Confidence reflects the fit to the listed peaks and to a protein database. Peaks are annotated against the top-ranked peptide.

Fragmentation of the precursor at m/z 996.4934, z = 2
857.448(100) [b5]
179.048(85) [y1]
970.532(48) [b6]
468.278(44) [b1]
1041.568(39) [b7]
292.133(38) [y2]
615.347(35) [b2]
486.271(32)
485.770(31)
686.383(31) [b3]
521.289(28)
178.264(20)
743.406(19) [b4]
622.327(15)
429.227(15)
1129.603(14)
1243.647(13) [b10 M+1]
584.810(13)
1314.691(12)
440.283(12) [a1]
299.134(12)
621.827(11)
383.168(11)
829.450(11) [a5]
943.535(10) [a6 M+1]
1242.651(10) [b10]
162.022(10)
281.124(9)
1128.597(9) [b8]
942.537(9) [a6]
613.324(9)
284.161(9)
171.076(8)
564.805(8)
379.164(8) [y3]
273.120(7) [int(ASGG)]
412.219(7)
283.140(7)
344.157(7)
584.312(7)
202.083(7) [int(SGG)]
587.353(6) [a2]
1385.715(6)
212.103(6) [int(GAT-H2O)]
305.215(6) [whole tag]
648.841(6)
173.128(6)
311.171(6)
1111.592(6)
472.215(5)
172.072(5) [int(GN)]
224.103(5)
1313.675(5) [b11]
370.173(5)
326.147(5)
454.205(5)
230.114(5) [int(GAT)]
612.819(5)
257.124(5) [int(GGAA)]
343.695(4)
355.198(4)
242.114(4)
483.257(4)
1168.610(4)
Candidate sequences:
#1 (+304.21)-YFAGNLASGGAAGATSLC(+57.02) (very high, 99%)
Monoisotopic mass: 1990.9743 Da
Share of listed intensity explained: 60%
Bonds covered: 13 of 17
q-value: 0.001
Observed mass: 1990.972 Da
Residues whose order the peaks leave open: A12-T15

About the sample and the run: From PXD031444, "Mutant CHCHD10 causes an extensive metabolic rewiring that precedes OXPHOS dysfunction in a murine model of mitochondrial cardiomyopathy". The sample is from Mus musculus. Experimental condition: material: heart. Proteolysis was carried out with trypsin. Instrument: Orbitrap Fusion Lumos (fragmentation by HCD).